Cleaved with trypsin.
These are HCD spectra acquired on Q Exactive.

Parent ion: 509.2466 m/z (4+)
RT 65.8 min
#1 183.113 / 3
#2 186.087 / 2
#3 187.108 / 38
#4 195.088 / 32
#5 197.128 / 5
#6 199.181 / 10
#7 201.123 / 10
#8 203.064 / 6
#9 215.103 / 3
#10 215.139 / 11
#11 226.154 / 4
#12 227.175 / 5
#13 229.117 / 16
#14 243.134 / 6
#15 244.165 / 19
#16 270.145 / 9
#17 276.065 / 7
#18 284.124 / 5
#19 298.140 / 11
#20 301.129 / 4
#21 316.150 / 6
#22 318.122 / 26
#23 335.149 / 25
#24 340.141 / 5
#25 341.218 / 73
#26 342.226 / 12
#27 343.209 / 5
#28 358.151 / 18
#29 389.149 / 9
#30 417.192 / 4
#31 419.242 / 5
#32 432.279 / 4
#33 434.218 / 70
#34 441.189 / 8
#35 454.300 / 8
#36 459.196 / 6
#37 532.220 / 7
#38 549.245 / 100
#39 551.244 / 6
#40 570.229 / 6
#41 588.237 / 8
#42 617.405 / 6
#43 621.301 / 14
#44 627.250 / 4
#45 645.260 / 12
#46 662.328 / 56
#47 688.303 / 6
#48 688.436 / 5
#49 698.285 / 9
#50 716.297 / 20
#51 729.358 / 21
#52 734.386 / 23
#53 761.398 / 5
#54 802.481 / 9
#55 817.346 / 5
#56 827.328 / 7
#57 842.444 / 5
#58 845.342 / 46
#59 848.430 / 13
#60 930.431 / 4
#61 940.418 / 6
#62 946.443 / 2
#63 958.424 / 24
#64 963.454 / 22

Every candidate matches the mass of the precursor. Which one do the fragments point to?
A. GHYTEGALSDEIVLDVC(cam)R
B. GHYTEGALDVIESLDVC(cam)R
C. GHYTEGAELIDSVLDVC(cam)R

C, GHYTEGAELIDSVLDVC(cam)R. Looking at matched b and y ions, we get 12 for A, 11 for B and 16 for C.

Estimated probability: 99%
Matched peaks: int(SV) = 187.11; b2 = 195.09; int(LI-CO) = 199.18; int(ID-CO) = 201.12; int(DS) = 203.06; int(DV) = 215.10; int(EL-CO) = 215.14; int(LI) = 227.18; int(ID) = 229.12; int(EL) = 243.13; int(IDS-H2O) = 298.14; int(HY) = 301.13; int(IDS) = 316.15; y2-NH3 = 318.12; y2 = 335.15; b3-H2O = 340.14; b3 = 358.15; y3-NH3 = 417.19; y3 = 434.22; b4-H2O = 441.19; b4 = 459.20; y4-NH3 = 532.22; y4 = 549.25; b5-H2O = 570.23; b5 = 588.24; b6-H2O = 627.25; b6 = 645.26; y5 = 662.33; a7 = 688.30; b7-H2O = 698.29; b7 = 716.30; y6 = 761.40; a8 = 817.35; b8-H2O = 827.33; b8 = 845.34; y7 = 848.43; b17++ = 930.43; b9-H2O = 940.42; b9 = 958.42; y8 = 963.45